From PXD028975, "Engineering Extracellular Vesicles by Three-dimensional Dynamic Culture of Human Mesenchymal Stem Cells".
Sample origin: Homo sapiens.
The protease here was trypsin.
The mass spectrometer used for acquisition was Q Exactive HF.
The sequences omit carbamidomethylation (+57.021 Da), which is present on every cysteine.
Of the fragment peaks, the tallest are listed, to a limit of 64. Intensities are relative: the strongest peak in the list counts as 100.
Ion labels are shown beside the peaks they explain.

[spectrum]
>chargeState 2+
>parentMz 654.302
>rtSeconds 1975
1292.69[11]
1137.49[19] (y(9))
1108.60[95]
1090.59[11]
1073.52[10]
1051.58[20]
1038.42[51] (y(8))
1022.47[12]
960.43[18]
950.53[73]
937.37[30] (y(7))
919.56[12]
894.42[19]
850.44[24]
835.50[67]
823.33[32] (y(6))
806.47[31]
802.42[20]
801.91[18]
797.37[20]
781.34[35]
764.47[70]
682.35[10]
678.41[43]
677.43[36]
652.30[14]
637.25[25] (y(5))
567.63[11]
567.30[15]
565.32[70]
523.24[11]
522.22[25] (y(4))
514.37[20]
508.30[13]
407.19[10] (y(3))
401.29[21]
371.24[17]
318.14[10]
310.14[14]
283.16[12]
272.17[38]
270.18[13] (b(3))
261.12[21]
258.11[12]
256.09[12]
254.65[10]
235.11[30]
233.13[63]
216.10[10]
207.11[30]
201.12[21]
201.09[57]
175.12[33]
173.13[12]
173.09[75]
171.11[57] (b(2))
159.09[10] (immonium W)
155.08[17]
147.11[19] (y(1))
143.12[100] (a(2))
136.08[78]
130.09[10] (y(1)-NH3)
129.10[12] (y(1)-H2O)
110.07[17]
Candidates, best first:
1. GIVTNWDDMEK: 99%
Chemical formula: C56H86N14O20S | Calculated mass: 1306.5864 Da | Explained intensity: 22% | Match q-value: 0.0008 | Specificity: one end was not made by the enzyme